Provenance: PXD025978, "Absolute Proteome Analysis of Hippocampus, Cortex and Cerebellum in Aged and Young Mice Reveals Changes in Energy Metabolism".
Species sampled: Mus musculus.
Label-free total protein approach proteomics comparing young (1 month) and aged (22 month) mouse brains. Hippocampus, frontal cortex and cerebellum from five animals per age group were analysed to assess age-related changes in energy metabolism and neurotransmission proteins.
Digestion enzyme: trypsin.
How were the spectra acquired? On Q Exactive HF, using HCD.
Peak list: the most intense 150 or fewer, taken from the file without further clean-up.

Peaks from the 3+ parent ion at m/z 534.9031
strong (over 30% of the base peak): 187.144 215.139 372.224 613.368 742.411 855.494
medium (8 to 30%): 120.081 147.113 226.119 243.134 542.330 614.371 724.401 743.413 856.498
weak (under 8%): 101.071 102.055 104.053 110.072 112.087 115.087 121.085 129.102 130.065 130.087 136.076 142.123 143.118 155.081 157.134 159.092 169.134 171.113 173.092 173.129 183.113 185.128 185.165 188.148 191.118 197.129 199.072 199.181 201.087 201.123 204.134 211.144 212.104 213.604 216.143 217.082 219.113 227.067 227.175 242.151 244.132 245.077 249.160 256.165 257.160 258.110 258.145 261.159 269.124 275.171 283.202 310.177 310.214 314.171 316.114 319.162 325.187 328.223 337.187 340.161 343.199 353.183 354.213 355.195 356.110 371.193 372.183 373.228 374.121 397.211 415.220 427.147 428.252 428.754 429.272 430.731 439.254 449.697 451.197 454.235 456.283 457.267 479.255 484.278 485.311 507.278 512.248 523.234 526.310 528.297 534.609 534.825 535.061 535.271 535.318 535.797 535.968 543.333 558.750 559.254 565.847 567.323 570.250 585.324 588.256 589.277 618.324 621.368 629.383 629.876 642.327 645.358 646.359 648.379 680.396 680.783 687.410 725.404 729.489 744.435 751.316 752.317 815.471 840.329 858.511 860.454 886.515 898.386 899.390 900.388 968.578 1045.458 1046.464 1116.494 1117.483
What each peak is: 147.113 = y1 +K, 451.197 = y4 +SNC, 588.256 = y5 +H, 751.316 = y6 +Y, 898.386 = y7 +F, 449.697 = y7++, 1045.458 = y8 +F, 523.234 = y8++, 1116.494 = y9 +A, 558.750 = y9++, 680.783 = y11++ +DE, 243.134 = b2 +LE, 129.102 = y1-H2O, 130.087 = y1-NH3, 570.250 = y5-H2O, 215.139 = a2, 316.114 = internal-DEA, 356.110 = internal-EDE-H2O, 374.121 = internal-EDE, 102.055 = immonium E, 110.072 = immonium H, 120.081 = immonium F, 136.076 = immonium Y, 121.085 = immonium F 13C, 216.143 = a2 13C, 559.254 = y9++ 13C, 752.317 = y6 13C, 899.390 = y7 13C, 900.388 = y7 13C2, 1046.464 = y8 13C
First choice: LEDEAFFYHSNCK, 99%
Elemental formula: C72H99N17O23S | Theoretical neutral mass: 1601.6820 Da | Mass error: +3.4 ppm | Intensity explained: 24% | Bonds covered: 8 of 12 | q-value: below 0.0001 | Protein: Thymocyte nuclear protein 1 (Thyn1, Q91YJ3) | Position in protein: 108-120
Further peaks fit a co-eluting peptide: TLIEAGLPQK, charge 2, m/z 535.32; its peaks: 275.171 = y2, 328.223 = b3, 372.224 = y3, 457.267 = b4, 485.311 = y4, 542.330 = y5, 585.324 = b6, 613.368 = y6, 742.411 = y7, 855.494 = y8, 968.578 = y9